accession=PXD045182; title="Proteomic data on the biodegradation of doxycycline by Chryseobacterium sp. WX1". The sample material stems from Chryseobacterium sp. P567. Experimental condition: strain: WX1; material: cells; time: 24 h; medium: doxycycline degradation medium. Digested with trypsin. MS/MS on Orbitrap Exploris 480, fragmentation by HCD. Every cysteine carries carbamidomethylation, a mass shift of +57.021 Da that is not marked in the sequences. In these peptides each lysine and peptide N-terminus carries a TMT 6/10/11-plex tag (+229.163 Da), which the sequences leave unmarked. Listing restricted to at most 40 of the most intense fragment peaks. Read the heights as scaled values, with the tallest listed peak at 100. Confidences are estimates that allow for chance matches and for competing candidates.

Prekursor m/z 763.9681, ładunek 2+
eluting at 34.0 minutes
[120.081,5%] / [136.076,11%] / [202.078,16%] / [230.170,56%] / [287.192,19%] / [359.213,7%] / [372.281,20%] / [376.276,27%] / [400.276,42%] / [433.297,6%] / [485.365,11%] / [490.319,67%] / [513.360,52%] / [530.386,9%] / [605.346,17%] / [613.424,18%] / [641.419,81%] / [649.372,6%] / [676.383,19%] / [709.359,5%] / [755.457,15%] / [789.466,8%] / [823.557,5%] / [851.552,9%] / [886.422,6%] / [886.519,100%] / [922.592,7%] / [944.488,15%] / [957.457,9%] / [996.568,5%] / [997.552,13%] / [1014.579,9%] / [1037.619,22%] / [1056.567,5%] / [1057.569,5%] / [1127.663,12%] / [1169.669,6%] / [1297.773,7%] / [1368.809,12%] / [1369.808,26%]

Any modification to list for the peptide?
No.

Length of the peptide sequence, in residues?
Its length is 11 residues.

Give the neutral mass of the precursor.
Subtract 1.00728 from the m/z and multiply the result by 2: 1525.922 Da.

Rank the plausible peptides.
GLLQPLADGGK
Match confidence: 99%

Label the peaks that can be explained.
230.170 (whole tag), 287.192 (b1), 372.281 (a2), 376.276 (y1), 400.276 (b2), 433.297 (y2), 485.365 (a3), 490.319 (y3), 513.360 (b3), 605.346 (y4), 613.424 (a4), 641.419 (b4), 676.383 (y5), 755.457 (precursor-NH3++), 789.466 (y6), 823.557 (a6), 851.552 (b6), 886.519 (y7), 922.592 (b7), 996.568 (y8-H2O), 997.552 (y8-NH3), 1014.579 (y8), 1037.619 (b8), 1127.663 (y9)

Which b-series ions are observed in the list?
b1, b2, b3, b4, b6, b7 and b8.